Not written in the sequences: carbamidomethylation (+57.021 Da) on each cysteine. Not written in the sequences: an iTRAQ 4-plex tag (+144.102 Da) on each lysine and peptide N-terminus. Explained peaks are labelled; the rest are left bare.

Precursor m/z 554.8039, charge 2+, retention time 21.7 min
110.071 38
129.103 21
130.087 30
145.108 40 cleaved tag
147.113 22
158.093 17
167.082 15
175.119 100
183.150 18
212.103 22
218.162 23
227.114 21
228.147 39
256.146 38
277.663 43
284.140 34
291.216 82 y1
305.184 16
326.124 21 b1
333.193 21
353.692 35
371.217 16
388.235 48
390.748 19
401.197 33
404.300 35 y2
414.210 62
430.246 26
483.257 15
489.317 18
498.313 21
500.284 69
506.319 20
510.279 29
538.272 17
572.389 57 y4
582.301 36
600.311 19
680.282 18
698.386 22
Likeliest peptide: T(ph)PNPALK
ID confidence: confident
Close rivals: none
Modified residues: phosphorylation on T1; Elemental formula: C41[13C]6H82N11[15N]2O15P; Calculated monoisotopic mass: 1107.5933 Da; Precursor mass error: -0.0 ppm; Matched intensity: 18%; Bonds covered: 4 of 6; From protein: Chondroitin sulfate proteoglycan 4 (CSPG4, Q6UVK1); Species: Homo sapiens; Neutral mass: 1107.593 Da

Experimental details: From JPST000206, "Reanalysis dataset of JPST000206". The sample was taken from Homo sapiens. Experimental condition: strain: HCT116; material: cells; extract: IMAC phosphopeptide enrichment; itraq mix: metastatic clone (116, 117) and non-metastatic parent clone (114, 115). The proteins were cleaved with trypsin. MS/MS acquired on LTQ Orbitrap Velos.